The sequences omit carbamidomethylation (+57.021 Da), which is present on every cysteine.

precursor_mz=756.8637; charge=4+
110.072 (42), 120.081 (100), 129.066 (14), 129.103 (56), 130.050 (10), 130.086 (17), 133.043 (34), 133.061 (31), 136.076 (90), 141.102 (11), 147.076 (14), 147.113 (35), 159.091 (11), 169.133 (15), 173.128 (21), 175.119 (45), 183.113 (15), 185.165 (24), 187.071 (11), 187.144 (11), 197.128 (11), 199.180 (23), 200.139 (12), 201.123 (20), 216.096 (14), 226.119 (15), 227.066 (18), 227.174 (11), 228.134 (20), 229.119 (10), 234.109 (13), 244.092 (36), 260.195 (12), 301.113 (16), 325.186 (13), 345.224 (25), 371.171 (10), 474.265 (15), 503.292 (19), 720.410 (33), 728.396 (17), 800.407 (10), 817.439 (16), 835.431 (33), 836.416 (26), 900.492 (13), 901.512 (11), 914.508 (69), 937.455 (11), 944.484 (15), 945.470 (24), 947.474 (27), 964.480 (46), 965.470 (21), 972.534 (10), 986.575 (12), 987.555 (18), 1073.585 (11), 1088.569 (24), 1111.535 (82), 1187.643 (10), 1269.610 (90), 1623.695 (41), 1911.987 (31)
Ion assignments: 175.119: y(1) +R, 345.224: y(3) +GL, 503.292: y(5) +GT, 817.439: y(8) +SNL, 914.508: y(9) +P, 1623.695: b(13), 216.096: GTG internal, 110.072: immonium H, 120.081: immonium F, 133.043: immonium C(cam), 159.091: immonium W
Ranked matches: {"HNHGFM[Oxidation]WNEHLGFILTCPSNLGTGLR": 0.60}
Observed mass: 3023.426 Da

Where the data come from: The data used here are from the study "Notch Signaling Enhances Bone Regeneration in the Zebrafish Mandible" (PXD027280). The sample derives from Danio rerio. Experimental condition: material: regenerating mandible tissue. Digestion enzyme: trypsin. Acquisition instrument: Q Exactive HF. Fragment peaks have been charge-reduced to 1+ wherever their charge could be determined.